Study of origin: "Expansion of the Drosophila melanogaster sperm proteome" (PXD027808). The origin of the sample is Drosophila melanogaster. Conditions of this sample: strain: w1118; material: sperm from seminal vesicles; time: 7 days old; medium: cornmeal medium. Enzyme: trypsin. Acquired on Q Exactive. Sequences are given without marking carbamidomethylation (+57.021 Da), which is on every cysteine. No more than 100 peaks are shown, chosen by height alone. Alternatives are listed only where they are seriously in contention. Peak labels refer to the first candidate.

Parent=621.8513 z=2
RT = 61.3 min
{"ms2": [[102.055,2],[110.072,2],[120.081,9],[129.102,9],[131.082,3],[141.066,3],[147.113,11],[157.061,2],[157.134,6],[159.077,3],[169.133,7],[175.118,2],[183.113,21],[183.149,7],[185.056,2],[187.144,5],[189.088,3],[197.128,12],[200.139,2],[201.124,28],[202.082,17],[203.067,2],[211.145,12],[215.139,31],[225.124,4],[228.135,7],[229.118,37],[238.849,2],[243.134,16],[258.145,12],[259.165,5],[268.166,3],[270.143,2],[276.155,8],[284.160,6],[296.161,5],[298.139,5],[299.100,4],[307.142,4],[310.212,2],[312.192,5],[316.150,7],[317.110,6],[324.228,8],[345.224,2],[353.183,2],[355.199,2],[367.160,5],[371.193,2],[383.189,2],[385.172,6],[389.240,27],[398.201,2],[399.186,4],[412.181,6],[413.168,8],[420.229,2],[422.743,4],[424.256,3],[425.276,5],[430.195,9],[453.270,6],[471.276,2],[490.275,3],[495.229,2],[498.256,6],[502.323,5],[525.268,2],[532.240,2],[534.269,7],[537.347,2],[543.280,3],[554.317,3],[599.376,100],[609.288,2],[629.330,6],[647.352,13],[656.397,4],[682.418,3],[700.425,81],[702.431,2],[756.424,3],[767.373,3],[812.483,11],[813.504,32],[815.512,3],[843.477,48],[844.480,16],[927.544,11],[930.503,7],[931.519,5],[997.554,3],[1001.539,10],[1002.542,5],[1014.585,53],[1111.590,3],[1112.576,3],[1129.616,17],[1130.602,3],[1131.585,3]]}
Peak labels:
immonium E	102.055
y(1)-H2O	129.102
y(1)	147.113
internal-PI-CO	183.149
internal-DS-H2O	185.056
internal-LT-CO	187.144
internal-LT-H2O	197.128
internal-NL-CO	200.139
a(2)	201.124
internal-SN	202.082
internal-DS	203.067
internal-PI	211.145
internal-LT	215.139
internal-LE-H2O	225.124
internal-NL	228.135
b(2)	229.118
internal-LE	243.134
y(2)-H2O	258.145
y(2)	276.155
b(3)-H2O	298.139
internal-DSN-H2O	299.100
internal-LTP	312.192
b(3)	316.150
internal-DSN	317.110
internal-PIL	324.228
y(3)	389.240
b(4)-H2O	412.181
b(4)-NH3	413.168
internal-LTPI	425.276
b(4)	430.195
internal-PILE	453.270
y(4)	502.323
b(5)-H2O	525.268
b(5)	543.280
y(5)	599.376
y(6)-H2O	682.418
y(6)	700.425
y(7)	813.504
y(8)	927.544
y(9)-NH3	997.554
y(9)	1014.585
y(10)-H2O	1111.590
y(10)-NH3	1112.576
y(10)	1129.616
Assignment: LDSNLTPILEK [99%]
Chemical formula: C55H95N13O19
Explained intensity: 68%
Cleavages seen: 10 of 10
From protein: Dynein, axonemal, heavy chain 3, isoform D (Dnah3, Q9VZ77)
Position in protein: 3384-3394
Organism: Drosophila melanogaster
Neutral mass: 1241.688 Da